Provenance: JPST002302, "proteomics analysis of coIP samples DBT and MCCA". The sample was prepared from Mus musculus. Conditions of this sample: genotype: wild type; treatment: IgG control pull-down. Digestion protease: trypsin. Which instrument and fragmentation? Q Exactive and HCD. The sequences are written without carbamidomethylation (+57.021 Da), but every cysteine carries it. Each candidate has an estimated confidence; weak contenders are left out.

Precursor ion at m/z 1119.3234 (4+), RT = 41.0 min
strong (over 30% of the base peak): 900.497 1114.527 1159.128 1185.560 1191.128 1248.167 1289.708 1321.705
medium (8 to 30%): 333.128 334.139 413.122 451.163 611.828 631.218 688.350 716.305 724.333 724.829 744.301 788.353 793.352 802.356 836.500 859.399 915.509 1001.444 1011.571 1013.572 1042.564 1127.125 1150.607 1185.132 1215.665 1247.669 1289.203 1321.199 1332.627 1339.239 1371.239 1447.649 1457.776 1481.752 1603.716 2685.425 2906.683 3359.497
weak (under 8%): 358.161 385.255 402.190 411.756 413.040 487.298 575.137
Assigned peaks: 334.139 is internal-AFD, 358.161 is internal-DEL, 385.255 is y(3), 631.218 is b(6), 716.305 is a(7), 724.333 is b(13)^2, 724.829 is b(13)^2 13C, 744.301 is b(7), 802.356 is b(15)-H2O^2, 836.500 is y(8)-CH4SO, 859.399 is b(16)-NH3^2, 900.497 is y(8), 1001.444 is b(9), 1013.572 is y(9), 1042.564 is y(18)^2, 1114.527 is b(10), 1159.128 is y(21)-CH4SO^2, 1185.560 is b(11), 1191.128 is y(21)^2, 1215.665 is y(22)-CH4SO^2, 1247.669 is y(22)^2, 1289.203 is y(23)-CH4SO^2, 1289.708 is y(23)-CH4SO^2 13C, 1321.199 is y(23)^2, 1321.705 is y(23)^2 13C, 1332.627 is b(12), 1447.649 is b(13), 1603.716 is b(15)-H2O
Peptide: AADEDELKEIAFDSSLVFIPAEFRPAPLQNM(ox)LPSLM(ox)APLR
Estimated confidence: highly likely
Chemical formula: C201H317N49O62S2; Mass error: +1.0 ppm; Intensity explained: 70%; Source protein: Collagen alpha-3(VI) chain (Col6a3, E9PWQ3); Protein positions: 585-624; Species: Mus musculus; Residues whose order the peaks leave open: A1-E6, K8-E9, S14-V17, P20-E22, F23-M31, P33-A37, P38-R40